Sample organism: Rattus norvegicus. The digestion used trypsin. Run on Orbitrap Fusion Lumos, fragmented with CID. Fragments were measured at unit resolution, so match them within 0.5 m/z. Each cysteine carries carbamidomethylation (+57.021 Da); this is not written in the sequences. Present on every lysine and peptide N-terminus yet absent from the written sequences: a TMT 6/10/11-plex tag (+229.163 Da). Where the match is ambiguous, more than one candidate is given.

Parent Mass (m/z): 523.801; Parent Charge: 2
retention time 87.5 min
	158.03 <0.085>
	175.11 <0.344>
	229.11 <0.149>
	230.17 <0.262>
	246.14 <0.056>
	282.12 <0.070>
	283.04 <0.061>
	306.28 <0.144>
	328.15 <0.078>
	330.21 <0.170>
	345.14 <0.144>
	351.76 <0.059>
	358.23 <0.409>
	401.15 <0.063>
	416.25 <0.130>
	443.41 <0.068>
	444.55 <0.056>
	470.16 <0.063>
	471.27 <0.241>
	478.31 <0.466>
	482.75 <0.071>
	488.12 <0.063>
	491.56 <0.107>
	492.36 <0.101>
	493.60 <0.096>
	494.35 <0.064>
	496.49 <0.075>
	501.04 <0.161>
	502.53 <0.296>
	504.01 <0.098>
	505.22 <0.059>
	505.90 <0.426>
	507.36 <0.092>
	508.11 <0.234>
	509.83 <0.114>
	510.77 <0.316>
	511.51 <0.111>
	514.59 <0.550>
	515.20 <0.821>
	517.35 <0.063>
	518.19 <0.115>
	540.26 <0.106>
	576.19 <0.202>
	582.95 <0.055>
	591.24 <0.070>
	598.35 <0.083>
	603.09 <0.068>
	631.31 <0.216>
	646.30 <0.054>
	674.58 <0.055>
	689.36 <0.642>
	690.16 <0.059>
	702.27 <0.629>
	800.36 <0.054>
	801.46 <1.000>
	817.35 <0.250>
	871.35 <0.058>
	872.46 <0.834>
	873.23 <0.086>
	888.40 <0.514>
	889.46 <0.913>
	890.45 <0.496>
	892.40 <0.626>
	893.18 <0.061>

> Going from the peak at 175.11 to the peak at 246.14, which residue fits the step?
gap=71.03; residue=alanine (A); residue mass=71.04

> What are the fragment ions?
y1: 175.11
y2: 246.14
y4: 416.25
y5: 576.19
y6: 689.36
b1: 358.23
b2: 471.27
b3: 631.31
b4: 702.27
b5: 801.46
b6: 872.46
y1-17: 158.03
y2-17: 229.11
y3-17: 328.15
a1: 330.21
a2: 443.41
y3 or y6^2: 345.14
p-18^2: 514.59

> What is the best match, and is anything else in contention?
QLCAVAR
Probability correct: 99%